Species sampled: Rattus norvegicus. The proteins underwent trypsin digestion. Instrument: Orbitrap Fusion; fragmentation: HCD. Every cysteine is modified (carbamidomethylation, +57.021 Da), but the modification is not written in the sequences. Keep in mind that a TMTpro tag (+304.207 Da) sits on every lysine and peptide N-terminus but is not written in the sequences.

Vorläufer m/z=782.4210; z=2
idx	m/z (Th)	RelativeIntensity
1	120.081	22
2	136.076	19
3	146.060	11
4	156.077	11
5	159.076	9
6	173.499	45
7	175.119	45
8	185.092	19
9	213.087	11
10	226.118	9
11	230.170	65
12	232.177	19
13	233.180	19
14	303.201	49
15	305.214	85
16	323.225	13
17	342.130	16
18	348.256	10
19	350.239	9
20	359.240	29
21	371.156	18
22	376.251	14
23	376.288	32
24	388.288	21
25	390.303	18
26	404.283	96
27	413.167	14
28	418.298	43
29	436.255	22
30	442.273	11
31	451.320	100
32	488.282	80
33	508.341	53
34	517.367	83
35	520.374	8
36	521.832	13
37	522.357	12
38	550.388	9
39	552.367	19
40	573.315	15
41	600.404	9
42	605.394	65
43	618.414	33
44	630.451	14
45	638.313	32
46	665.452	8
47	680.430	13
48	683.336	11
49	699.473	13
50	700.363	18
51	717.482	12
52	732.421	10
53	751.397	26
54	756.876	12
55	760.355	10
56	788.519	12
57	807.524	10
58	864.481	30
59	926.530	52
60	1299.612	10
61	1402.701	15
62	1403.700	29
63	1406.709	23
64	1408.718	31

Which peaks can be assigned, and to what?
y1 175.119
tag ion 305.214
internal PDE 342.130
y3 359.240
internal PDEA 413.167
b1 436.255
y4 488.282
b3 638.313
y6-NH3 683.336
y6 700.363
b4 751.397
b5 864.481
y8 926.530

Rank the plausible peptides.
MSDLIPDEALR
Confidence in the match: almost certain
Competing matches: none in contention

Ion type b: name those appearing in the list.
b1, b3, b4 and b5.